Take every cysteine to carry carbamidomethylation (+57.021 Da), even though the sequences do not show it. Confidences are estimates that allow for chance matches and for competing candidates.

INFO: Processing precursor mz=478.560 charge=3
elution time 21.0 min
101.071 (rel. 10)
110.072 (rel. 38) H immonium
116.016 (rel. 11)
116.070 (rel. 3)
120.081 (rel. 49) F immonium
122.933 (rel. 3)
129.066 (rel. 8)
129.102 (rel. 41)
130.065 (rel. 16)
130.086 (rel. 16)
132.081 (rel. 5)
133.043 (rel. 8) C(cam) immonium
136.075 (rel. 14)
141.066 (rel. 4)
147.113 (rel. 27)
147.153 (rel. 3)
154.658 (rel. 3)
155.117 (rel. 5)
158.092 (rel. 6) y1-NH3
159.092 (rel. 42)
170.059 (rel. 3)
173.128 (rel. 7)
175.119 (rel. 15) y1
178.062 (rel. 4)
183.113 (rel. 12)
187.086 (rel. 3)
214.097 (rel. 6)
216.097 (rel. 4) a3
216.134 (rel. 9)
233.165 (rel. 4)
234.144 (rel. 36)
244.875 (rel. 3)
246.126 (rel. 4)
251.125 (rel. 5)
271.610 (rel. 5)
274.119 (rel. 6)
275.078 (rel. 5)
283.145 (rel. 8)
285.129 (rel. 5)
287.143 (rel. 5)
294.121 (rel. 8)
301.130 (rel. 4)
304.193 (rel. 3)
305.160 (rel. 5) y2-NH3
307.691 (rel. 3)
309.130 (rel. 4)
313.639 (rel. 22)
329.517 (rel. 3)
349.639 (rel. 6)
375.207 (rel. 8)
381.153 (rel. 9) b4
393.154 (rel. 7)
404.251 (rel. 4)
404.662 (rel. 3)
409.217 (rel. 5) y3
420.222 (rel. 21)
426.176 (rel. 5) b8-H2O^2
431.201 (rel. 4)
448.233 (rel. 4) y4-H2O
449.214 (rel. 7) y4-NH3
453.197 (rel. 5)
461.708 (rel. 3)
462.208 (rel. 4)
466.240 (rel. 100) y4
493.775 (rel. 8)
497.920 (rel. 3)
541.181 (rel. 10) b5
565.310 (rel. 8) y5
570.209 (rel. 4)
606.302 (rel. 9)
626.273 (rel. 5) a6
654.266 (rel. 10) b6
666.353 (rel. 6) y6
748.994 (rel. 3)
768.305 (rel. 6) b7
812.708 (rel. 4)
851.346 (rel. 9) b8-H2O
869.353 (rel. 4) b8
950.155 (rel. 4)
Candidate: GGEHCINTVGSFR
Match confidence: 0.99
Elemental formula: C59H92N20O20S
Theoretical neutral mass: 1432.6517 Da
Explained intensity: 39%
Cleavages seen: 8 of 12
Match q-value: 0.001
Measured neutral mass: 1432.658 Da
Probable co-eluting peptide: NGHTCQQWWSK [z=3] - y1 147.113, y2 234.144, b3 309.130, y3 420.222, b5 570.209, y4 606.302

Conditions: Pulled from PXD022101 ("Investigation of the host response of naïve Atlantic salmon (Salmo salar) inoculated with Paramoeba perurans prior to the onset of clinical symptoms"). The sample under study is from Salmo salar. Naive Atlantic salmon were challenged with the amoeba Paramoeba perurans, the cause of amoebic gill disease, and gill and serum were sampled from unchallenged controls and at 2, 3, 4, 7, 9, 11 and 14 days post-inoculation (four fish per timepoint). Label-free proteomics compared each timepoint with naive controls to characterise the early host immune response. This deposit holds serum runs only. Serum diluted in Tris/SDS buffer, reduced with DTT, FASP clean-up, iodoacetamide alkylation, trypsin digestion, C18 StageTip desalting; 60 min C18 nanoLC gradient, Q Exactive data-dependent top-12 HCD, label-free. The sample: material: blood serum. Digestion of the proteins employed trypsin. Spectra were acquired by HCD fragmentation; the instrument was Q Exactive.